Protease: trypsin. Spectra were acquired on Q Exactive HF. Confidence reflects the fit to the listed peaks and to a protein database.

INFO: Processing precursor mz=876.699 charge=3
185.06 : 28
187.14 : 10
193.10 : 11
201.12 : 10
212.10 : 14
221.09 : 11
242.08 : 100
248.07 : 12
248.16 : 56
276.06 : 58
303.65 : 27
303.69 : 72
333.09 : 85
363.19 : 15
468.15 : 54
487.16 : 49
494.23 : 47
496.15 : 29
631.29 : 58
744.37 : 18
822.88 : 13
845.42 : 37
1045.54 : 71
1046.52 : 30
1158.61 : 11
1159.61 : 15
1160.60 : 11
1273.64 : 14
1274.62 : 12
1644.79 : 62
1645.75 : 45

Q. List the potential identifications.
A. DC(+57.02)GYVDNC(+57.02)PNC(+57.02)DISLTLHMDTK
Est. probability: 99%

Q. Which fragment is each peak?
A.
333.09 → b3
1045.54 → y9
1644.79 → y14
631.29 → y5
276.06 → b2
248.16 → y2
468.15 → a4
487.16 → int(DNC(+57.02)P)
494.23 → y4
845.42 → y7
496.15 → b4
744.37 → y6
363.19 → y3
1159.61 → y10 13C
212.10 → int(PN)
1273.64 → y11
822.88 → y14^2+
248.07 → a2
221.09 → int(GY)
193.10 → int(GY-28)
1158.61 → y10
201.12 → int(IS)

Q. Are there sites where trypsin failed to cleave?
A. Zero.